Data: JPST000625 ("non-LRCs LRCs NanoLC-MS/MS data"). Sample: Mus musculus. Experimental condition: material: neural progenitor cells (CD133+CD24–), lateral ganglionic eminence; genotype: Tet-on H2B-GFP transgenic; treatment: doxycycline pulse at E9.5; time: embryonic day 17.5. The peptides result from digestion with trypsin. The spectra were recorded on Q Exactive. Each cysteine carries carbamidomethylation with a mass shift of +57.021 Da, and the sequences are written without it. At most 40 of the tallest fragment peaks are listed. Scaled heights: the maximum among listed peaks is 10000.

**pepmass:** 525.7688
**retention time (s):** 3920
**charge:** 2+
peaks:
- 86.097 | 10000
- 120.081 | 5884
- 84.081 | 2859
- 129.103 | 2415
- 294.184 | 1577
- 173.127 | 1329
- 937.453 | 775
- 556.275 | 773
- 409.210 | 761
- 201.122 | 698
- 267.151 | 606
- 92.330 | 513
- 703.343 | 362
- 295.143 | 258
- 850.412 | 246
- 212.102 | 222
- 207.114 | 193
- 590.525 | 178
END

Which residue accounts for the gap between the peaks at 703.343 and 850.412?
Subtraction gives 147.069, which matches the residue mass of phenylalanine (F) (147.068).

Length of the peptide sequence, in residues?
8 residues in total.

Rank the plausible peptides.
LSFFFDFK
Probability correct: 99%

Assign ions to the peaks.
84.081 immonium K-NH3
86.097 immonium L/I
120.081 immonium F
129.103 y1-H2O
173.127 a2
201.122 b2
267.151 internal FF-CO
294.184 y2
295.143 internal FF
409.210 y3
556.275 y4
703.343 y5
850.412 y6
937.453 y7

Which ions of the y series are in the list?
y2, y3, y4, y5, y6 and y7.

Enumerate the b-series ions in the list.
b2.

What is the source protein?
Fatty acid synthase (Fasn, P19096), residues 144 to 151.

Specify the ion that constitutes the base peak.
Peak at m/z 86.097, assigned immonium L/I: the immonium ion of leucine or isoleucine.